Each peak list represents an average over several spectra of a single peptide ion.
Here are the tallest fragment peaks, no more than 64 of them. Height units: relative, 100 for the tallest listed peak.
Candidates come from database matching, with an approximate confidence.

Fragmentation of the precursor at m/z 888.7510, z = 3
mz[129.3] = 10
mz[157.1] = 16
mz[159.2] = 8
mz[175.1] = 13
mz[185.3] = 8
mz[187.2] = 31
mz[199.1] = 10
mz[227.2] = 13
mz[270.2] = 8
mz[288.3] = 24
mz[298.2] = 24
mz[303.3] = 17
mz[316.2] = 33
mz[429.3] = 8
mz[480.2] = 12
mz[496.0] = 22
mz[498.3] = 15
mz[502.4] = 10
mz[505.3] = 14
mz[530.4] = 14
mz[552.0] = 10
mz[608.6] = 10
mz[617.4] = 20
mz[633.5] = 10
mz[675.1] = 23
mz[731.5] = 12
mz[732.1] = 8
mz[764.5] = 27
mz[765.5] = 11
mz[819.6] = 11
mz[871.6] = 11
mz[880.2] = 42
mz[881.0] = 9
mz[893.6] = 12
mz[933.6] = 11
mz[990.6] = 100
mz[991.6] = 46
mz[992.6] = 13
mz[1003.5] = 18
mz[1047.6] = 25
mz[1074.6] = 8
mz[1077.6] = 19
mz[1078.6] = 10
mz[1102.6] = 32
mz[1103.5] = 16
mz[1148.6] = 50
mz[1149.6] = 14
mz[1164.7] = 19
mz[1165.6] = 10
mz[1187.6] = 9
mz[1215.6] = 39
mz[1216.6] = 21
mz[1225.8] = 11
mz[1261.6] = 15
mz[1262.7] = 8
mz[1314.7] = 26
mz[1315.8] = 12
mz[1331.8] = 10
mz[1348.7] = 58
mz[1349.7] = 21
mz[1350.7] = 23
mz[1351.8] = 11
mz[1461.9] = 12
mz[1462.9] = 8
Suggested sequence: DVGDDESREVIVGESSPEFSGNAIR 99%
Elemental formula: C110H174N32O45
Ions assigned:
y9: 990.6
y9 13C: 991.6
b11: 1215.6
b6^2+: 316.2
b10: 1102.6
a2: 187.2
y7: 764.5
b12: 1314.7
y2: 288.3
y13: 1350.7
y9^2+: 496.0
b11 13C: 1216.6
y6: 617.4
y11: 1164.7
y10: 1077.6
b9: 1003.5
y1-18: 157.1
b10 13C: 1103.5
y5: 530.4
y1: 175.1
y8: 893.6
b12 13C: 1315.8
y7 13C: 765.5
y13 13C: 1351.8
y23^2+: 1225.8
y10 13C: 1078.6
b9^2+ or b5: 502.4
y11 13C: 1165.6
b10^2+: 552.0
b11^2+: 608.6
a11: 1187.6
y2-18: 270.2

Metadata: Organism(s): Zea mays. The experiment used HCD for fragmentation. Expect fragment mass errors of up to 0.5 m/z.